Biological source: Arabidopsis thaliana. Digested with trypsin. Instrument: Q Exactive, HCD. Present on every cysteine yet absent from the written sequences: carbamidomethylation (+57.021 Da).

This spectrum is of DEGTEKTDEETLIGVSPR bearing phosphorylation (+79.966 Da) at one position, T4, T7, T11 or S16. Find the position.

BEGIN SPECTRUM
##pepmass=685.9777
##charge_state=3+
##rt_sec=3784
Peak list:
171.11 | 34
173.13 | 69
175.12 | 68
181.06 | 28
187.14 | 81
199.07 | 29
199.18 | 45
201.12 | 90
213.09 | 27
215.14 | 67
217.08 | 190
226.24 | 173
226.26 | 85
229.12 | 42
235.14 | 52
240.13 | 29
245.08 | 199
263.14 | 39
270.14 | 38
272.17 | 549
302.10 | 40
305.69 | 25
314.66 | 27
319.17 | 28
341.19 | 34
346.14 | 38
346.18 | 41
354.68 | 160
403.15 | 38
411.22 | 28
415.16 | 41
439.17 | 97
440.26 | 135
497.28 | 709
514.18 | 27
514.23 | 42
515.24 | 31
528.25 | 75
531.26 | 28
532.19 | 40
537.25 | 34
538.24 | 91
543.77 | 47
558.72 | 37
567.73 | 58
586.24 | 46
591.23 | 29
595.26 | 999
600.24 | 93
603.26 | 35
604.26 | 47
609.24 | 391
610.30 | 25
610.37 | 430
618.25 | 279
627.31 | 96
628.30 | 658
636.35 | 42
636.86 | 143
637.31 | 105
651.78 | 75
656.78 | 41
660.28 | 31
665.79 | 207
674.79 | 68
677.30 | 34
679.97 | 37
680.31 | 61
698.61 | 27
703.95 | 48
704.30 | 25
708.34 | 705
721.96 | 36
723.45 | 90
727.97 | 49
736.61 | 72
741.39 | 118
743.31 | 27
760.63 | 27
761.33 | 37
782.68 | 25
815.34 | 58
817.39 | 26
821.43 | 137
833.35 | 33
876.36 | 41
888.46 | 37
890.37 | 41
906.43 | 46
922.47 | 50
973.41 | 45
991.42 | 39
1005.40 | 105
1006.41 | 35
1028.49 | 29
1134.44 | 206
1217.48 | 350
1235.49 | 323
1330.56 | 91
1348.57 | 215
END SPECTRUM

Position of the modification: S16. Written out: DEGTEKTDEETLIGVS[Phospho]PR. What is seen for y5 at 595.26, y6 at 708.34 and b11 at 1235.49 fits S16 and does not fit T11. Modification at S16 explains y5 at 595.26, y6 at 708.34 and b11 at 1235.49; modification at T7 does not. The evidence from y5 at 595.26, y6 at 708.34 and b11 at 1235.49 fits S16 and not T4.

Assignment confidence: 99%
Interpreted peaks: int. IG 171.11; y1 175.12; int. TL-CO 187.14; int. TL 215.14; a2 217.08; b2 245.08; y2 272.17; b3 302.10; y6-H3PO4^2+ 305.69; y3-H3PO4 341.19; y6^2+ 354.68; b4 403.15; y7^2+ 411.22; y3 439.17; y4-H3PO4 440.26; y5-H3PO4 497.28; b5-H2O 514.18; b5 532.19; y4 538.24; b10-H2O^2+ 558.72; b10^2+ 567.73; y5 595.26; b11-H2O^2+ 609.24; y6-H3PO4 610.37; b11^2+ 618.25; b6 660.28; b12-H2O^2+ 665.79; b12^2+ 674.79; prec-H2O^3+ 679.97; prec-H2O^3+ isotope 680.31; y6 708.34; y7-H3PO4 723.45; b7 761.33; y7 821.43; b8 876.36; y16^2+ 906.43; y8 922.47; b9 1005.40; b10 1134.44; b11-H2O 1217.48; b11 1235.49; b12-H2O 1330.56; b12 1348.57